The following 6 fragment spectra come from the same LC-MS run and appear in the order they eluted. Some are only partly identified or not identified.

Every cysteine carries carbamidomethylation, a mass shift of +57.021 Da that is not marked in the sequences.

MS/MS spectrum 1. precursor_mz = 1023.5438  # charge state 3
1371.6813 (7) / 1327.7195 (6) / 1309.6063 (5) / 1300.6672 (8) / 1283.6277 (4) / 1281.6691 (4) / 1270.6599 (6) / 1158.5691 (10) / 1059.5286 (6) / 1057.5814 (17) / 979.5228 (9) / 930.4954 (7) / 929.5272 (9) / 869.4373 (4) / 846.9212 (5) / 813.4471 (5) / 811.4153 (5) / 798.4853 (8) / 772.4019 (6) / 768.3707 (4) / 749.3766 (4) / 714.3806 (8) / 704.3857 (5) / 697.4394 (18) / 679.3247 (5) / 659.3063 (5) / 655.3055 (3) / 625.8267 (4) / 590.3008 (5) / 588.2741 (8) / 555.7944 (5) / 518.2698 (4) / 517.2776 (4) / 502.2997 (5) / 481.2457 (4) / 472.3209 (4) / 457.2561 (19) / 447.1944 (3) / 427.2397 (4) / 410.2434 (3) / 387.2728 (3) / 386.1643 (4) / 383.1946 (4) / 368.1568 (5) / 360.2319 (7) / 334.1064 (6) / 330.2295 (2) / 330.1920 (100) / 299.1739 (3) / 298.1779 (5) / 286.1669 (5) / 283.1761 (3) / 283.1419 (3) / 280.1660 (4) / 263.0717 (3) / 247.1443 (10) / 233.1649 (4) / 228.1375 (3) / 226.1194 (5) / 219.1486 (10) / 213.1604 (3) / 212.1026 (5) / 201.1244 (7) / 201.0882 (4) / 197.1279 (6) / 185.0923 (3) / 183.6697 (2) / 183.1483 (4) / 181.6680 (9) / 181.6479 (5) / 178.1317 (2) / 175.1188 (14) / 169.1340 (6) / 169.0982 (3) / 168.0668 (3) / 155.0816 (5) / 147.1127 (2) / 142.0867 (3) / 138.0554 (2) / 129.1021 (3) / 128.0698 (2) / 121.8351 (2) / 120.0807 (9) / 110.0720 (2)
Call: NPSSPVSLSQLSALTTLANEGAMTPGALAIR at M+1
Probability: 90%
Other candidates: none
Formula: C131H223N37O45S | Bonds covered: 11 of 30 | From protein: HTH-type transcriptional regulator Rv0880 (Rv0880, P9WMF1) | Residues: 27-57
Fragment assignments:
  175.1188 y1
  472.3209 y4
  697.4394 y7
  798.4853 y8
  929.5272 y9
  1057.5814 y11
  1300.6672 y13
  979.5228 y20 2+
  212.1026 b2
  386.1643 b4
  869.4373 b9
  1283.6277 y13-NH3
  368.1568 b4-H2O
  226.1194 internal PGA
  299.1739 internal LAN

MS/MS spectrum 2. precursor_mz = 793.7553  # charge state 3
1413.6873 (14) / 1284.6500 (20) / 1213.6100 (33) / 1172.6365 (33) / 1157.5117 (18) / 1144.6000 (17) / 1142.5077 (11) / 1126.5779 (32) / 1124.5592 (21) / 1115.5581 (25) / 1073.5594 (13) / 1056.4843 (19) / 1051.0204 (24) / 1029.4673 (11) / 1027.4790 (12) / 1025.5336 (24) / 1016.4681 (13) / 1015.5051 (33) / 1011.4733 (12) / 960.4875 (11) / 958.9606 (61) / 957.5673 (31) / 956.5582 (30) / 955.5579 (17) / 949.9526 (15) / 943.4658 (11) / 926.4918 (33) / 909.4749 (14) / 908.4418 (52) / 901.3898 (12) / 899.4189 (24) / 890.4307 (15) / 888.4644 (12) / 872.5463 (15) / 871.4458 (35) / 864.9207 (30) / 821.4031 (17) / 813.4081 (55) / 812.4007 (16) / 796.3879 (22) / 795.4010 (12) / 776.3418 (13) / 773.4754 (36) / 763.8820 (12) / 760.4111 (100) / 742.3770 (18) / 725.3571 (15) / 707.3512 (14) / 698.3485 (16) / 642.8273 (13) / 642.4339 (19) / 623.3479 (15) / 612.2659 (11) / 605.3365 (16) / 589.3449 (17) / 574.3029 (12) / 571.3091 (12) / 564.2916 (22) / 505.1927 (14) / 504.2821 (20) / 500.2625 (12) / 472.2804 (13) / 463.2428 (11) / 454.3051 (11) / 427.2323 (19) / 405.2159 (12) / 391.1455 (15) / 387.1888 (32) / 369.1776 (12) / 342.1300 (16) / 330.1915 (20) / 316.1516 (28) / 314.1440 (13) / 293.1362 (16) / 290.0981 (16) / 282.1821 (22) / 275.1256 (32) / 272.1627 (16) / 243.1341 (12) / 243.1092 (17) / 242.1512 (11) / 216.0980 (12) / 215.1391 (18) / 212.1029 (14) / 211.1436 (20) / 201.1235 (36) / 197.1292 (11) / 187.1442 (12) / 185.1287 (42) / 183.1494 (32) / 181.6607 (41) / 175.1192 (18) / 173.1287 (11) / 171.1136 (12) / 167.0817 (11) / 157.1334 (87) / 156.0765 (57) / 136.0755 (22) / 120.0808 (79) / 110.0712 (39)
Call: VAVYAVPDEYVGDQVMAALVLR at M+1
Probability: 85%
Other candidates: other, probability 15%
Formula: C108H172N26O32S | Bonds covered: 8 of 21 | From protein: Medium/long-chain-fatty-acid--CoA ligase FadD17 (fadD1, P72007) | Residues: 430-451
Fragment assignments:
  175.1192 y1
  642.4339 y6
  773.4754 y7
  872.5463 y8
  1172.6365 y11
  888.4644 y16 2+
  171.1136 b2
  504.2821 b5
  136.0755 imm(Y)

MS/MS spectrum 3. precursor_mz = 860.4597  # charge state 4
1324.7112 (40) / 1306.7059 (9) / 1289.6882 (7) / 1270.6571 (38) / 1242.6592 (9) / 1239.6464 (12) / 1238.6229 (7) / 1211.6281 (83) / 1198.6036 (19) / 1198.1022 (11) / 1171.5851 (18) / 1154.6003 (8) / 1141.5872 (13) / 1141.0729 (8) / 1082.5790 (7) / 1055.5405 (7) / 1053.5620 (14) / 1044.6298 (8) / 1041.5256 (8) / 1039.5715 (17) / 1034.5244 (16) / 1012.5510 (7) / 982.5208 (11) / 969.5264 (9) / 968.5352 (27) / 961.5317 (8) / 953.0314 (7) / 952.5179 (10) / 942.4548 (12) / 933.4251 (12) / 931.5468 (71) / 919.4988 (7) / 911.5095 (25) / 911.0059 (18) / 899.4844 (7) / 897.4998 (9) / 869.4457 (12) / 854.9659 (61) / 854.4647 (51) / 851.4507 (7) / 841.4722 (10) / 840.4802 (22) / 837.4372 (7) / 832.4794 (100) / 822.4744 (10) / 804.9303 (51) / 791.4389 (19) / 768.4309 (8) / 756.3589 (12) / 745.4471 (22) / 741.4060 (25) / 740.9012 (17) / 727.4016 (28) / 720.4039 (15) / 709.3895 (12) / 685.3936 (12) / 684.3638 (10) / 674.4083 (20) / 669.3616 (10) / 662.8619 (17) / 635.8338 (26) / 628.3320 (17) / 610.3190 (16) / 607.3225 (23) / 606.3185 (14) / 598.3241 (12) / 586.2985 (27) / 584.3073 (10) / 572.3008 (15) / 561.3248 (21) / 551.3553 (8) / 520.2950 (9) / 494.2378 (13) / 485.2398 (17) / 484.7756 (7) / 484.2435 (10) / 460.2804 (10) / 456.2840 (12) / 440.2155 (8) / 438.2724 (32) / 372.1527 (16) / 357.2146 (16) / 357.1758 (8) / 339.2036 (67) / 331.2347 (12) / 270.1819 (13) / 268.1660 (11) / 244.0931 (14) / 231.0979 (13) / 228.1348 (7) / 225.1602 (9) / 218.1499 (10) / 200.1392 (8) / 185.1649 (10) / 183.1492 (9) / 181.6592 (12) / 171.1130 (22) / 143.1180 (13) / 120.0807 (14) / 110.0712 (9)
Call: LNEHLLAGADHVPIQVLTEDDNLVSALTELAK
Probability: 99%
Other candidates: none
Formula: C151H248N40O51 | Bonds covered: 26 of 31 | From protein: Conserved protein (Rv3463, I6X7D4) | Residues: 249-280
Fragment assignments:
  218.1499 y2
  331.2347 y3
  460.2804 y4
  561.3248 y5
  674.4083 y6
  745.4471 y7
  832.4794 y8
  931.5468 y9
  1044.6298 y10
  1324.7112 y25 2+
  228.1348 b2
  357.1758 b3
  494.2378 b4
  607.3225 b5
  720.4039 b6
  791.4389 b7
  919.4988 b9
  1034.5244 b10
  1171.5851 b11
  586.2985 b11 2+
  1270.6571 b12
  635.8338 b12 2+
  684.3638 b13 2+
  740.9012 b14 2+
  804.9303 b15 2+
  854.4647 b16 2+
  911.0059 b17 2+
  961.5317 b18 2+
  1141.0729 b21 2+
  1198.1022 b22 2+
  952.5179 b18-H2O 2+
  200.1392 a2
  1242.6592 a12
  231.0979 internal TE
  244.0931 internal NE
  339.2036 internal PIQ
  438.2724 internal VPIQ
  551.3553 internal PIQVL
  110.0712 imm(H)
  741.4060 b14 2+ M+1
  854.9659 b16 2+ M+1
  911.5095 b17 2+ M+1
  1198.6036 b22 2+ M+1

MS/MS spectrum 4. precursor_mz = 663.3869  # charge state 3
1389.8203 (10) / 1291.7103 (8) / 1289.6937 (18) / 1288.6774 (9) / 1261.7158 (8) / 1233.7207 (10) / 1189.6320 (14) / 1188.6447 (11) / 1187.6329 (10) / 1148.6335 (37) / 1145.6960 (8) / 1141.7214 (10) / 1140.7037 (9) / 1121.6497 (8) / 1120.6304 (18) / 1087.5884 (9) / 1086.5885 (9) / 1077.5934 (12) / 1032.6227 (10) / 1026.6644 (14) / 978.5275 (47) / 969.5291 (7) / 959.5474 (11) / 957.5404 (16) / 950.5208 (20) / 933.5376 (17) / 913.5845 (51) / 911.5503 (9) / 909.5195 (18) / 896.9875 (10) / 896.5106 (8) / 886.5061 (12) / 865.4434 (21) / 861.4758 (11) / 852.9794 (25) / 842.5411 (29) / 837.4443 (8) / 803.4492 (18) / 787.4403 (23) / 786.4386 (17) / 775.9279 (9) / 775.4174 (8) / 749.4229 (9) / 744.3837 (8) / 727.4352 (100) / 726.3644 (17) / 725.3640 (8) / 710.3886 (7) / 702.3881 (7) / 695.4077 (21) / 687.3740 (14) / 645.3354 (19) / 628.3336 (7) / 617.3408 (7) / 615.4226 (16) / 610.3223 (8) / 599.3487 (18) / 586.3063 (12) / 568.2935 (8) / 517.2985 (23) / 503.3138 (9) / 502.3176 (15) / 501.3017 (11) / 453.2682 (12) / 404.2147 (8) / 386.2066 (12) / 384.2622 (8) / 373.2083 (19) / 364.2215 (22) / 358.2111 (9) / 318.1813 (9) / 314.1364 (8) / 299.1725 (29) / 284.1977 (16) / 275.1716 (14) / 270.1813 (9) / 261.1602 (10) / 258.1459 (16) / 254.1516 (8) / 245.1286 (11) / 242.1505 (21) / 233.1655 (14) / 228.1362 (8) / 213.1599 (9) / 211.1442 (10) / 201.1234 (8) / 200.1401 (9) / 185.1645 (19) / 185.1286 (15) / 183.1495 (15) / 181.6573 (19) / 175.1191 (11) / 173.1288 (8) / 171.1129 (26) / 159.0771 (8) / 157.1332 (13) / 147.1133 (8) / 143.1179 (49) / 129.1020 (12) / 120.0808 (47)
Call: unidentified

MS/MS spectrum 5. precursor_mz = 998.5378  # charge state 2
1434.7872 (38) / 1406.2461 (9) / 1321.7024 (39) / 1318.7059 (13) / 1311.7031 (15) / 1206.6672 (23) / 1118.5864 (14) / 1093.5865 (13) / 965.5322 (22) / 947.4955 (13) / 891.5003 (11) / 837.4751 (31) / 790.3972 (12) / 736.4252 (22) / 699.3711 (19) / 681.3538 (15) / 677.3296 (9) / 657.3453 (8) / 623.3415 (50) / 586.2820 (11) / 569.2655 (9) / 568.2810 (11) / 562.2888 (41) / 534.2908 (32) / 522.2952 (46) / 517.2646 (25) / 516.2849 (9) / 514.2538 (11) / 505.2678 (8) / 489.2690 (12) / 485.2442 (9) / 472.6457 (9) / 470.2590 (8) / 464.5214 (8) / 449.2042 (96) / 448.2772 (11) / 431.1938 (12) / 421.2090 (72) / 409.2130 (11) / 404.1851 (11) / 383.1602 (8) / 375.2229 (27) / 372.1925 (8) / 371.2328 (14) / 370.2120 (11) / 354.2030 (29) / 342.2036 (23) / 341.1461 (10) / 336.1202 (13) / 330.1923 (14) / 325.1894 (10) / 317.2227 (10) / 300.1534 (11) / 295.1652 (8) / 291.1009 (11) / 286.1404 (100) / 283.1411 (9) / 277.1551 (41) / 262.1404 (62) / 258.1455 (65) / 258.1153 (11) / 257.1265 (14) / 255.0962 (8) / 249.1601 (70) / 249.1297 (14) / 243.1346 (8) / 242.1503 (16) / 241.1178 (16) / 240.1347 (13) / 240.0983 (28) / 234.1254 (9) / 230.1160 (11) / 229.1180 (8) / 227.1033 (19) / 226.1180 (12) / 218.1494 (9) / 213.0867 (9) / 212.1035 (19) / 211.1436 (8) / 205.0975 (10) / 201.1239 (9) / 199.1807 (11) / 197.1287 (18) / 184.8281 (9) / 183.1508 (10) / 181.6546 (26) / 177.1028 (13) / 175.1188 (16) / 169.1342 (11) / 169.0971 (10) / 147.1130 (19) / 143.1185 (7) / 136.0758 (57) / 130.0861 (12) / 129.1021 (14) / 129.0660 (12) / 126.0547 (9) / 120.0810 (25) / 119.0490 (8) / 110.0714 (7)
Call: N[Deamidated]GIYIIDLQQTLTFIDK
Probability: 98%
Other candidates: none
Formula: C92H146N20O29 | Bonds covered: 14 of 16 | From protein: Small ribosomal subunit protein uS2 (rpsB, P9WH39) | Residues: 36-52
Fragment assignments:
  147.1130 y1
  262.1404 y2
  375.2229 y3
  522.2952 y4
  623.3415 y5
  736.4252 y6
  837.4751 y7
  965.5322 y8
  1093.5865 y9
  1206.6672 y10
  1321.7024 y11
  1434.7872 y12
  286.1404 b3
  449.2042 b4
  562.2888 b5
  790.3972 b7
  129.1021 y1-H2O
  130.0861 y1-NH3
  505.2678 y4-NH3
  431.1938 b4-H2O
  258.1455 a3
  421.2090 a4
  534.2908 a5
  201.1239 internal ID-CO
  212.1035 internal QT-H2O
  229.1180 internal ID
  230.1160 internal QT
  242.1503 internal LQ
  249.1601 internal IY-CO
  257.1265 internal QQ
  277.1551 internal IY
  342.2036 internal IID
  370.2120 internal LQQ
  470.2590 internal IDLQ
  120.0810 imm(F)
  136.0758 imm(Y)

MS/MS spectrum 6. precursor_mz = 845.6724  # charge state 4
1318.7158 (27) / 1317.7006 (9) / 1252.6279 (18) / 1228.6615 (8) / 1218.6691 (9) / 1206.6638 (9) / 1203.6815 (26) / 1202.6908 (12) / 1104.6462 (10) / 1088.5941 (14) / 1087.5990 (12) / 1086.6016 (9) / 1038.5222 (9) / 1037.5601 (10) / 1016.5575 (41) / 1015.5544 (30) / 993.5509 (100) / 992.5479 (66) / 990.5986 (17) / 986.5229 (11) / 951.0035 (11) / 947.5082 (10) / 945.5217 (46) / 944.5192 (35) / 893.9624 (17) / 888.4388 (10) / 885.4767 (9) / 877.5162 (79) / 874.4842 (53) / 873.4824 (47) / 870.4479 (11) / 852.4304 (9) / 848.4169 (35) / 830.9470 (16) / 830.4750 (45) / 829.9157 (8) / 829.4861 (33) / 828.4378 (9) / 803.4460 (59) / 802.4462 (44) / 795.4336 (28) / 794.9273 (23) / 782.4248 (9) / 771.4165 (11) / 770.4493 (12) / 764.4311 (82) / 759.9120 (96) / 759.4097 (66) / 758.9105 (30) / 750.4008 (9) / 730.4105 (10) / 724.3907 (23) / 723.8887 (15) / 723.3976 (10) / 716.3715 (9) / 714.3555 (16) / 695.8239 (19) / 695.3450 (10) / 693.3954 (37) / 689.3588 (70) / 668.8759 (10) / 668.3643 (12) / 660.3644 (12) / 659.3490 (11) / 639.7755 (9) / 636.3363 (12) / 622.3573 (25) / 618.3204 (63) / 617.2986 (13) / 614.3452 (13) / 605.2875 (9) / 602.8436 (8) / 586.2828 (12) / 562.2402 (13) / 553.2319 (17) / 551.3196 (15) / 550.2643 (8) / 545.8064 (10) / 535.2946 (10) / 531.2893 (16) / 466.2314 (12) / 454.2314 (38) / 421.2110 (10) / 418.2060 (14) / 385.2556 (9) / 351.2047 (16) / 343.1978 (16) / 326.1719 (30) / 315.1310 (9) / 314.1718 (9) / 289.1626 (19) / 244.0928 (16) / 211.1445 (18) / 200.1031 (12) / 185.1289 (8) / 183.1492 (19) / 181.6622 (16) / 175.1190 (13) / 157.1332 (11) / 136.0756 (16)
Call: LPTGDDHGGGDTLATAIAAALAHGFTVPDAVDFGK at M+1
Probability: 90%
Other candidates: none
Formula: C149H228N40O50 | Bonds covered: 9 of 34 | From protein: Hydroxymethylpyrimidine/phosphomethylpyrimidine kinase (thiD, P9WG77) | Residues: 214-248
Fragment assignments:
  351.2047 y3
  466.2314 y4
  636.3363 y6
  848.4169 y8
  1252.6279 y12
  695.3450 y13 2+
  893.9624 y18 2+
  211.1445 b2
  562.2402 b12 2+
  618.3204 y6-H2O
  553.2319 b12-H2O 2+
  695.8239 b15-H2O 2+
  183.1492 a2

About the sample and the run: Derived from Mycobacterium tuberculosis H37Rv. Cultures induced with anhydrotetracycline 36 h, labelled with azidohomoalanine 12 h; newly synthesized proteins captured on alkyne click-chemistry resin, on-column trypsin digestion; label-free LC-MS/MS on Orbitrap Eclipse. The enzyme used for digestion was trypsin. The measurements were made on Orbitrap Eclipse.